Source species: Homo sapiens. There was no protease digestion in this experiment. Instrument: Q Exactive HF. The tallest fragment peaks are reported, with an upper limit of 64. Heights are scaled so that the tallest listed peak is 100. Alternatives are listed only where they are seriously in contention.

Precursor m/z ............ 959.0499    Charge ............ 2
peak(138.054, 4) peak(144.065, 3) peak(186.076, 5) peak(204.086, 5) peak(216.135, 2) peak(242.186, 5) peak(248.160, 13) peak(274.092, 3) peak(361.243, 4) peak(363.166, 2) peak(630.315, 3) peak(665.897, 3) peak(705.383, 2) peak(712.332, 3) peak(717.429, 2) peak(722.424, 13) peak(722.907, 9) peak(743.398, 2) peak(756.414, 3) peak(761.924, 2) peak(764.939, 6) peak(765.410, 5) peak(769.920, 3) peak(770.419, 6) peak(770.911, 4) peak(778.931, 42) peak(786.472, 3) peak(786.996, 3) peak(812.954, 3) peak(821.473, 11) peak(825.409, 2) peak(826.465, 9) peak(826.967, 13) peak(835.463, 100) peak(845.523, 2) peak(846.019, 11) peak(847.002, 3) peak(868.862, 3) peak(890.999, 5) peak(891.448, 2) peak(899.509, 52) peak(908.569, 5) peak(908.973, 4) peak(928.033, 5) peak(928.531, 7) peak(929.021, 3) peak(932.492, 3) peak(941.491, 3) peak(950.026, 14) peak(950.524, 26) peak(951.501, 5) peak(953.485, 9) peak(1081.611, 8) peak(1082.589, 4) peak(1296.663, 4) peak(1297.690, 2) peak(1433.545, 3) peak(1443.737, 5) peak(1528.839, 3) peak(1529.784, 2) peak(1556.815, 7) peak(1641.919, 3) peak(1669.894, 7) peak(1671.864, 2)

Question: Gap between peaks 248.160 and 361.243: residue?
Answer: It works out to 113.083, which fits leucine or isoleucine (L/I) (residue mass 113.084).

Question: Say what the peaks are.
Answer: 248.160 is y_2 +KT, 361.243 is y_3 +I, 846.019 is y_15^2, 712.332 is b_7, 825.409 is b_8 +L, 953.485 is b_9 +K, 1081.611 is b_10 +K, 1296.663 is b_12 +SQ, 1443.737 is b_13 +F, 1556.815 is b_14 +L, 778.931 is b_14^2, 1669.894 is b_15 +I, 835.463 is b_15^2, 899.509 is b_16^2 +K, 769.920 is b_14-H2O^2, 770.419 is b_14-NH3^2, 826.465 is b_15-H2O^2, 826.967 is b_15-NH3^2, 890.999 is b_16-NH3^2, 1528.839 is a_14, 1641.919 is a_15, 950.026 is precursor-H2O^2, 950.524 is precursor-NH3^2, 216.135 is int(KS), 242.186 is int(LK), 363.166 is int(SQF), 770.911 is b_14-NH3^2 isotope

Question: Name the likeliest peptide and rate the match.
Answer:
* [-17.0265]-QDGGKSRLKKSQFLIKT (99%)

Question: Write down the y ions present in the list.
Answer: y2, y3 and y15.

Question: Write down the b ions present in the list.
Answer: b7, b8, b9, b10, b12, b13, b14, b15 and b16.